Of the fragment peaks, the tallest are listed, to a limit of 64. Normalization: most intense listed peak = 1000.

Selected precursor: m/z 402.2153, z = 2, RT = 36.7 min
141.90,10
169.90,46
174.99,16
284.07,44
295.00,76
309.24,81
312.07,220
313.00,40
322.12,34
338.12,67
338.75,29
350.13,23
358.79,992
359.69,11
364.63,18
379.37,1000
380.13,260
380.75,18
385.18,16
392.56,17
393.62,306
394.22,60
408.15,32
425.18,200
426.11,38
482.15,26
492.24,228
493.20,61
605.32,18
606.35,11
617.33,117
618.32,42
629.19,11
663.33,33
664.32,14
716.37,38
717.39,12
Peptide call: PTLTESR
Estimated confidence: low, 55%
Alternatives: another sequence or form - low, 45%
Observed mass: 802.416 Da
Matched peaks:
  284.07 a3
  312.07 b3
  393.62 precursor-H2O++
  492.24 y4
  493.20 y4 isotope

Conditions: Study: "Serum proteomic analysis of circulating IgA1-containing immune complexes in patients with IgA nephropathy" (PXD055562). Organism of origin: Homo sapiens. The study asks which serum proteins travel with IgA1 in circulating immune complexes in IgA nephropathy. Serum IgA1 from patients and healthy controls was purified and separated by size exclusion chromatography into three molecular forms: immune complexes, polymeric IgA1 and monomeric IgA1. Each form was proteolytically digested and its proteome profiled by LC-MS. The sample was digested using trypsin. MS/MS acquired on LTQ Orbitrap Velos. Expect fragment mass errors of up to 0.5 m/z.